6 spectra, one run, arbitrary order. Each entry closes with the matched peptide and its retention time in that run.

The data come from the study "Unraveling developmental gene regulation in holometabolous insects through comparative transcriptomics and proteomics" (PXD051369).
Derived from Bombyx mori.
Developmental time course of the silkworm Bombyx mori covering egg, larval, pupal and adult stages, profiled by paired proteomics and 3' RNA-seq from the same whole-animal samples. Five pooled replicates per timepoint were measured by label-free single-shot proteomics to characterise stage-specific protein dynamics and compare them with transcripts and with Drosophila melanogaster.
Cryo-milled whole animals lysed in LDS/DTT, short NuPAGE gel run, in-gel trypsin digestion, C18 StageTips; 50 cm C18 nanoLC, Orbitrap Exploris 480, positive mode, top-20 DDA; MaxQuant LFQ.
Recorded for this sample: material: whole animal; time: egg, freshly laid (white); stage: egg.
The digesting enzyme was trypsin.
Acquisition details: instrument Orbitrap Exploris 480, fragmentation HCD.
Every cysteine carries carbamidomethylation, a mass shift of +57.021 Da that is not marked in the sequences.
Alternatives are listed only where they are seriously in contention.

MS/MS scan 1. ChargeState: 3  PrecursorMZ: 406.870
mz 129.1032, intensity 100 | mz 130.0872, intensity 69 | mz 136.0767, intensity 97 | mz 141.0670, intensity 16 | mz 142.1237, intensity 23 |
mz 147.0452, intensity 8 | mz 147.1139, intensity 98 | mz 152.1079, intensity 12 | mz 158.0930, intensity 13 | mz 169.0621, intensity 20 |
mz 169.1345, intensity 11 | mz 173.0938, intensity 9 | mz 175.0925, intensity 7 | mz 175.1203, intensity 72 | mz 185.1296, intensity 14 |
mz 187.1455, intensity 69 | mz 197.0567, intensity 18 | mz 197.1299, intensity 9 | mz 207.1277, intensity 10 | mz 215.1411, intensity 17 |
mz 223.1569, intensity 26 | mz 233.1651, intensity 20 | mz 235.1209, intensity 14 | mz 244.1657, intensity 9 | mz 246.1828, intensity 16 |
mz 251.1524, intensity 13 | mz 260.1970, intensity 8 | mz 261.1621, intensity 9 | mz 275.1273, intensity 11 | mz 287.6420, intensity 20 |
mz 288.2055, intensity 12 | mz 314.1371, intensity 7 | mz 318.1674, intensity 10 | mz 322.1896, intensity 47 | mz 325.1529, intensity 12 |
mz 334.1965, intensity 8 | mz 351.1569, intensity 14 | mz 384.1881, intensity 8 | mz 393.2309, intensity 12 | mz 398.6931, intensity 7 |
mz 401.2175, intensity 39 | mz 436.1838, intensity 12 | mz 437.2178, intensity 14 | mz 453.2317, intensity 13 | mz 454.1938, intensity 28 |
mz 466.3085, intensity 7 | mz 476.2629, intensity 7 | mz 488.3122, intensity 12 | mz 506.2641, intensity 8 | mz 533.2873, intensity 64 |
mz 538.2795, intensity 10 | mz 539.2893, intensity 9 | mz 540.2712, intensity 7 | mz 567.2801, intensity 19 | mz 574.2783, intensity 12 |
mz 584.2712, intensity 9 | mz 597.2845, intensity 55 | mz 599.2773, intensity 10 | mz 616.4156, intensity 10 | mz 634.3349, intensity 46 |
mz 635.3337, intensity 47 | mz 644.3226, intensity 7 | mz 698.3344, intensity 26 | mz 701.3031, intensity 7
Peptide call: HIAMMPHPER
ID confidence: 99%
Annotated peaks: 175.1203 y_1, 322.1896 b_3, 635.3337 y_5, 401.2175 y_3, 223.1569 a_2, 251.1524 b_2, 158.0930 y_1-NH3, 453.2317 b_4, 318.1674 y_5++, 538.2795 y_4, 584.2712 b_5, 384.1881 y_3-NH3
tR = 39.5 min

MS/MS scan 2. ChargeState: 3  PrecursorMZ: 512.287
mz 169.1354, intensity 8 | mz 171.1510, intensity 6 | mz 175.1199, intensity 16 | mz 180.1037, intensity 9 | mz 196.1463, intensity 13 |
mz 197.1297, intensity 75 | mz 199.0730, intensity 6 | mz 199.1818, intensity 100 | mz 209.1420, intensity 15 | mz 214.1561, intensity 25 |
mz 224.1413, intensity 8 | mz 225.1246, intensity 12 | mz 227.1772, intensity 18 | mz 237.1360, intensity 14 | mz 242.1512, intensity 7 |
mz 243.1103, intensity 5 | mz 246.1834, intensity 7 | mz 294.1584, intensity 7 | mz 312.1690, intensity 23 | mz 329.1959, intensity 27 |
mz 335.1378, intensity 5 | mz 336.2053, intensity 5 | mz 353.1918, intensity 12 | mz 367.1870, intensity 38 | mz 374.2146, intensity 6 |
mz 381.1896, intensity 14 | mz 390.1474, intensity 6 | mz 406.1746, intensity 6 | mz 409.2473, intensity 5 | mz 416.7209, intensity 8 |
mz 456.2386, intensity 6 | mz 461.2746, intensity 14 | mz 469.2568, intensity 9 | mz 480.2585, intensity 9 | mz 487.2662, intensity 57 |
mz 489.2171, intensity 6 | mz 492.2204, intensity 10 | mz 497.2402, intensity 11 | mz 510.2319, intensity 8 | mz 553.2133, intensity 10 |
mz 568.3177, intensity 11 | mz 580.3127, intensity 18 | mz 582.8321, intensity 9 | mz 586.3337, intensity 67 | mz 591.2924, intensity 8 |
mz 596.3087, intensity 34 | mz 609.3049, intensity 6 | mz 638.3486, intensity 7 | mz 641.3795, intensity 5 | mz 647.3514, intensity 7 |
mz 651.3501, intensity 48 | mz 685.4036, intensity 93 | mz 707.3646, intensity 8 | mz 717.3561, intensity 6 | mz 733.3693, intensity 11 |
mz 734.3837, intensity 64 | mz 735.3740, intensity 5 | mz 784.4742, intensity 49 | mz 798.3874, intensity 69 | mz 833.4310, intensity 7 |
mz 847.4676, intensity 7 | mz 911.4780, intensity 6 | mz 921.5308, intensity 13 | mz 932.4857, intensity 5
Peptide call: QLESGVHVVVGTPGR
ID confidence: 99%
Annotated peaks: 685.4036 y_7, 586.3337 y_6, 487.2662 y_5, 784.4742 y_8, 367.1870 b_7-H2O++, 596.3087 b_6-H2O, 329.1959 y_3, 214.1561 a_2, 312.1690 y_3-NH3, 175.1199 y_1, 209.1420 int VH-CO, 381.1896 int SGVH, 237.1360 int VH, 461.2746 y_9++, 921.5308 y_9, 225.1246 b_2-NH3, 497.2402 b_5-H2O, 568.3177 y_6-H2O, 733.3693 b_7-H2O, 469.2568 y_5-H2O, 582.8321 y_12++, 416.7209 b_8-H2O++, 224.1413 b_2-H2O, 294.1584 int GVH, 647.3514 y_13++, 638.3486 y_13-H2O++, 242.1512 b_2, 932.4857 b_9-NH3, 336.2053 int VHV
Apparently also in the isolation window: LIM[Oxidation]AGNYVK, charge 2, m/z 512.78; its peaks: 227.1772 b_2, 246.1834 y_2, 374.2146 b_3, 409.2473 y_3, 580.3127 y_5, 651.3501 y_6, 798.3874 y_7
tR = 60.5 min

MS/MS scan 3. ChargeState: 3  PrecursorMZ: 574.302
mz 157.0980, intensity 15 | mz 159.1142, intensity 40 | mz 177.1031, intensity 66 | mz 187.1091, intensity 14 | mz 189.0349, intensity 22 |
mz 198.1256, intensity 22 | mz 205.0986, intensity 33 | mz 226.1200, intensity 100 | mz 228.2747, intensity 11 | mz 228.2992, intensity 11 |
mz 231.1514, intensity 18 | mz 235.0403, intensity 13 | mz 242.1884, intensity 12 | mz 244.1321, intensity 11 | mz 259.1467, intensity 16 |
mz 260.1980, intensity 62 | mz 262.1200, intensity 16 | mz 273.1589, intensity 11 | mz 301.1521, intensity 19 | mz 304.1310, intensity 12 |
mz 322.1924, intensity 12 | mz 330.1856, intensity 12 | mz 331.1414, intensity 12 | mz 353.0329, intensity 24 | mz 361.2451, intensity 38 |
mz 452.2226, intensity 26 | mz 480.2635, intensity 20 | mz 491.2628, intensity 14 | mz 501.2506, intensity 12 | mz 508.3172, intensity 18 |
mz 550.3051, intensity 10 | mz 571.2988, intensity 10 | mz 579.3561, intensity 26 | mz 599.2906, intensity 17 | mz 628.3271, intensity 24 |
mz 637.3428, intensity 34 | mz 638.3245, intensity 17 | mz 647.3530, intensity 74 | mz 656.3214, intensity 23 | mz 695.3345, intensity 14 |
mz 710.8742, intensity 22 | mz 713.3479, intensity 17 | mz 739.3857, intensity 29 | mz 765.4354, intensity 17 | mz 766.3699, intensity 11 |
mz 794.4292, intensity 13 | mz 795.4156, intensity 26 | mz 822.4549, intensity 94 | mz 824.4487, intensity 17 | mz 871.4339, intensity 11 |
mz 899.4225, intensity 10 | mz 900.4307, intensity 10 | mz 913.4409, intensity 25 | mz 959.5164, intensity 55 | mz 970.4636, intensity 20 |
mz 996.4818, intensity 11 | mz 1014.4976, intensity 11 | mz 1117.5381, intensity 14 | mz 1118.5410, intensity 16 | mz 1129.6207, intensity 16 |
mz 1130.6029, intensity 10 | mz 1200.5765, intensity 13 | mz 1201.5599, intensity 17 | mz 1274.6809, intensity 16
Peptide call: GSVGFGSGLHGWAFTLK
ID confidence: 99%
Annotated peaks: 226.1200 b_3-H2O, 822.4549 y_7, 177.1031 int GF-CO, 260.1980 y_2, 959.5164 y_8, 159.1142 int SV-CO, 361.2451 y_3, 637.3428 y_12++, 205.0986 int GF, 739.3857 y_14++, 579.3561 y_5, 628.3271 y_12-H2O++, 710.8742 y_13++, 480.2635 y_8++, 301.1521 b_4, 508.3172 y_4, 765.4354 y_6, 1129.6207 y_10, 262.1200 int GFG, 157.0980 int VG, 187.1091 int SV, 242.1884 y_2-H2O, 273.1589 a_4, 244.1321 b_3
tR = 104.9 min

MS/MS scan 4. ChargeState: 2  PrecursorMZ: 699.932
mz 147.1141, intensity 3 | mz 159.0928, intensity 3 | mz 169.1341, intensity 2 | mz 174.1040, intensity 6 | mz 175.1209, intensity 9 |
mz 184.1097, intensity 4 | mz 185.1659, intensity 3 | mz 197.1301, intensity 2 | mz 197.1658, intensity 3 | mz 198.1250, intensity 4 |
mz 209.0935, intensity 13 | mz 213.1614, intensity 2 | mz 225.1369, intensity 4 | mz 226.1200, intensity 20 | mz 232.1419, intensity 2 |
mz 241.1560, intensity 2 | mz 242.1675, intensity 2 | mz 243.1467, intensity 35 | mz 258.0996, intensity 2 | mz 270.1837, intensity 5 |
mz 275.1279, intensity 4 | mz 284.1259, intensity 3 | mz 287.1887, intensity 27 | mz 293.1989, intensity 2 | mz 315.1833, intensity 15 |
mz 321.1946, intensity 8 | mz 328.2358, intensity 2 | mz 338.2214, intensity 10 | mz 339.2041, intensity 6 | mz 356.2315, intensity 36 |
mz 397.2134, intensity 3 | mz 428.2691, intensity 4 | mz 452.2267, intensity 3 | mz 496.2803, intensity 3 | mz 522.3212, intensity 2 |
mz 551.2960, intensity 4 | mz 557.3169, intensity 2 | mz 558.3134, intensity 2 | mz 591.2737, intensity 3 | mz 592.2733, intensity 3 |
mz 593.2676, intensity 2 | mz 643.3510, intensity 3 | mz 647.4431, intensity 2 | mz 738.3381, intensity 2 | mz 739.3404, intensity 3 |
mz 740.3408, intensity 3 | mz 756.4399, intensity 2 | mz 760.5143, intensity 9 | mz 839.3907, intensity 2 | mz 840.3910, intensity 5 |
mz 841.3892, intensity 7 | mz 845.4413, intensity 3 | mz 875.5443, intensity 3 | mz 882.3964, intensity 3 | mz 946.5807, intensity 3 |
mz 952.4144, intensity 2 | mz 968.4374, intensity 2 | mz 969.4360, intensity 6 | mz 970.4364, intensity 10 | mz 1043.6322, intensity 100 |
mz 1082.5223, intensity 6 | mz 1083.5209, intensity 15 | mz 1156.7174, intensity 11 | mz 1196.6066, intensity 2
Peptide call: NKIPADIVFIIR
ID confidence: 99%
Annotated peaks: 1043.6322 y_9, 356.2315 b_3, 243.1467 b_2, 226.1200 b_2-NH3, 1156.7174 y_10, 338.2214 b_3-H2O, 760.5143 y_6, 175.1209 y_1, 339.2041 b_3-NH3, 225.1369 b_2-H2O, 185.1659 int IV-CO, 946.5807 y_8, 284.1259 int PAD, 397.2134 int IPAD, 875.5443 y_7, 643.3510 int PADIVF, 496.2803 int PADIV, 522.3212 y_9++, 213.1614 int IV, 328.2358 a_3
tR = 104.3 min

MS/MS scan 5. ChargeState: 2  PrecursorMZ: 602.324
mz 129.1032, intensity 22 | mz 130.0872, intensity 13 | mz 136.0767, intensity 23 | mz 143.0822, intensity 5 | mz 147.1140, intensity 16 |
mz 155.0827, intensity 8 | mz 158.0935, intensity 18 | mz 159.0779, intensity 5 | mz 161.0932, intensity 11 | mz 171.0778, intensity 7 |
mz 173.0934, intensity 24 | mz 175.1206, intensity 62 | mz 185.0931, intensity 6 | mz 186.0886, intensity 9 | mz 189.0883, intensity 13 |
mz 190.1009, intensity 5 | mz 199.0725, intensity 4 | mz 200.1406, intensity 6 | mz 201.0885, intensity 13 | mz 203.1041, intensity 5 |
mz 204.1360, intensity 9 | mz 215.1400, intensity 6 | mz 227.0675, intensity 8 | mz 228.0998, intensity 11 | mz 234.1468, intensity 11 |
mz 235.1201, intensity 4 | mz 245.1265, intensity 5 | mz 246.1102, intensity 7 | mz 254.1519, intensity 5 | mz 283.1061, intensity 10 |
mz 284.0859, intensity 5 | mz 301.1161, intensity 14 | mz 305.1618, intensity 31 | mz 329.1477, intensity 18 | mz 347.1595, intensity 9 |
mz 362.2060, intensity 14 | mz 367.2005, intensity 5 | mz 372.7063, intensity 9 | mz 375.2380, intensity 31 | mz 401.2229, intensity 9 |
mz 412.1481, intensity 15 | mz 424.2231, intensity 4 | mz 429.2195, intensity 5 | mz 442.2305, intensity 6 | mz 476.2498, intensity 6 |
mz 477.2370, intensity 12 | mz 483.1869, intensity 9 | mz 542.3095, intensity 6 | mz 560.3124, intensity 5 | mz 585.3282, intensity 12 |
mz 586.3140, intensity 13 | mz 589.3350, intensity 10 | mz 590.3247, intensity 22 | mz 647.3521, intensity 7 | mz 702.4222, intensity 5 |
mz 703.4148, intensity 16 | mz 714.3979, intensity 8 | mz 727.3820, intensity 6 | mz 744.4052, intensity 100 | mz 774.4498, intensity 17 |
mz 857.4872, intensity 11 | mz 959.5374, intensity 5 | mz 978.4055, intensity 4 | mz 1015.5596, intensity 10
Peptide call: TSGTLPSGNTLR
ID confidence: 99%
Annotated peaks: 744.4052 y_7, 175.1206 y_1, 158.0935 y_1-NH3, 329.1477 b_4-H2O, 189.0883 b_2, 228.0998 b_3-H2O, 857.4872 y_8, 161.0932 a_2, 1015.5596 y_10, 372.7063 y_7++, 347.1595 b_4, 647.3521 y_6, 171.0778 b_2-H2O, 246.1102 b_3, 442.2305 b_5-H2O, 727.3820 y_7-NH3, 542.3095 y_5-H2O
tR = 48.0 min

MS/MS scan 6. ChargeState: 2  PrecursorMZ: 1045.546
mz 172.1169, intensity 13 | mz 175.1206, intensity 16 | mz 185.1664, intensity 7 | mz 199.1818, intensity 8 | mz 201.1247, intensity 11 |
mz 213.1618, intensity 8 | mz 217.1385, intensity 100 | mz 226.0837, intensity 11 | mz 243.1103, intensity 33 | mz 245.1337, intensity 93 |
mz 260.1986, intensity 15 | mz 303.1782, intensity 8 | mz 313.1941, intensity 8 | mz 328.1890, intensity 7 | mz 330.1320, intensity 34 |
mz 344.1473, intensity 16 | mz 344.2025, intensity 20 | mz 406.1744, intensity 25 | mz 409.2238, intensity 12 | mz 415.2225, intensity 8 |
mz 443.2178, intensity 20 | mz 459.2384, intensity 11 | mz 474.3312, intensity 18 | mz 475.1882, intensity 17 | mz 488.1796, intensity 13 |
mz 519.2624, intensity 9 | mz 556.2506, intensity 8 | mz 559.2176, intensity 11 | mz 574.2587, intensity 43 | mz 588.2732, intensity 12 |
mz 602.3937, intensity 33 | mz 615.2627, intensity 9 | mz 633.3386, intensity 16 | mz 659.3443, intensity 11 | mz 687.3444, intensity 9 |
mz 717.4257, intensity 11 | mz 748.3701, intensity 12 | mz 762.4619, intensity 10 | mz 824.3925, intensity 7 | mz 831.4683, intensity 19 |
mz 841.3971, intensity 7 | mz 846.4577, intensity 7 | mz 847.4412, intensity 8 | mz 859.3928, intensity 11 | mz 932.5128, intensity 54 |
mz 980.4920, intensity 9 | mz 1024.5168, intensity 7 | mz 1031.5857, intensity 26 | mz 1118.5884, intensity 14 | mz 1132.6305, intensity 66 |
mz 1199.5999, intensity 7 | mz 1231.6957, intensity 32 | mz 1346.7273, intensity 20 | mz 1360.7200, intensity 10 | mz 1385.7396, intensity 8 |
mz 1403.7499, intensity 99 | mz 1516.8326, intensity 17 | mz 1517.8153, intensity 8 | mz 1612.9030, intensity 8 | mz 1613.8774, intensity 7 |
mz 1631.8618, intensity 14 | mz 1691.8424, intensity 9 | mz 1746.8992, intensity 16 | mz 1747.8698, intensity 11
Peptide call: MLVDDIGDVTVTNDGATILK
ID confidence: 99%
Annotated peaks: 217.1385 a_2, 1403.7499 y_14, 245.1337 b_2, 1132.6305 y_11, 932.5128 y_9, 574.2587 b_5, 330.1320 int VDD, 602.3937 y_6, 1231.6957 y_12, 1031.5857 y_10, 344.2025 b_3, 1346.7273 y_13, 443.2178 int LVDD, 831.4683 y_8, 474.3312 y_4, 1516.8326 y_15, 1746.8992 y_17, 344.1473 int DDI, 260.1986 y_2, 1631.8618 y_16, 717.4257 y_7, 659.3443 a_6, 201.1247 int VT, 859.3928 b_8, 687.3444 b_6, 1385.7396 y_14-H2O, 415.2225 int DVTV, 213.1618 int LV, 556.2506 b_5-H2O, 328.1890 int LVD, 185.1664 int LV-CO
tR = 107.1 min